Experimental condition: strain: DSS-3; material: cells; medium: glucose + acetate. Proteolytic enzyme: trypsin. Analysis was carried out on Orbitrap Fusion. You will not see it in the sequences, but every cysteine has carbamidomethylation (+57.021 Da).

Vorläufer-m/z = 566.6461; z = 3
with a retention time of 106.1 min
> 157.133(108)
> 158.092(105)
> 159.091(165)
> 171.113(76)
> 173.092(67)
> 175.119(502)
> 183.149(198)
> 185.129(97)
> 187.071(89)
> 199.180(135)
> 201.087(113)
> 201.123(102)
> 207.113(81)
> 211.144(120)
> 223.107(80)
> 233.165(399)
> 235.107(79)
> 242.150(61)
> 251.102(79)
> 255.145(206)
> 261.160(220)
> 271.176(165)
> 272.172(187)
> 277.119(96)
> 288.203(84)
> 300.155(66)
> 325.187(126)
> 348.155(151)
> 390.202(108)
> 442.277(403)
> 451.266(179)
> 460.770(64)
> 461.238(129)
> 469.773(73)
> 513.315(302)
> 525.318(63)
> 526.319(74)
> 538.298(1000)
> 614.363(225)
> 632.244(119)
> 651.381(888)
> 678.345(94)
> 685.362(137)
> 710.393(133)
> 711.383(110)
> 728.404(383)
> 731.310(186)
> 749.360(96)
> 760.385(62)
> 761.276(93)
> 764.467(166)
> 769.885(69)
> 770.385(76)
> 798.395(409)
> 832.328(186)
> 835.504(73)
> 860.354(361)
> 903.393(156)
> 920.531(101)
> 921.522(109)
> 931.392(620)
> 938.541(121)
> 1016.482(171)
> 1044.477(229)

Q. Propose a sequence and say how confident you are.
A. {"LFEAIGEPLNTAGLPR": "confident, 99%"}

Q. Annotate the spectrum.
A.
m/z 158.092: y(1)-17
m/z 175.119: y(1)
m/z 233.165: a(2)
m/z 242.150: int(AIG)
m/z 255.145: y(2)-17
m/z 261.160: b(2)
m/z 272.172: y(2)
m/z 300.155: int(IGE)
m/z 325.187: int(PLN)
m/z 348.155: int(FEA)
m/z 390.202: b(3)
m/z 442.277: y(4)
m/z 460.770: y(9)-18^2
m/z 461.238: b(4)
m/z 469.773: y(9)^2
m/z 513.315: y(5)
m/z 614.363: y(6)
m/z 710.393: y(7)-18
m/z 711.383: y(7)-17
m/z 728.404: y(7)
m/z 760.385: b(7)
m/z 920.531: y(9)-18
m/z 921.522: y(9)-17
m/z 938.541: y(9)
Probable second peptide in the scan: VGGDRMDEAIISYLR/3 at m/z 565.62, with y(2) 288.203, y(3) 451.266, y(4) 538.298, y(5) 651.381, b(7) 731.310, y(6) 764.467, y(7) 835.504, b(8) 860.354, b(9) 931.392, b(10) 1044.477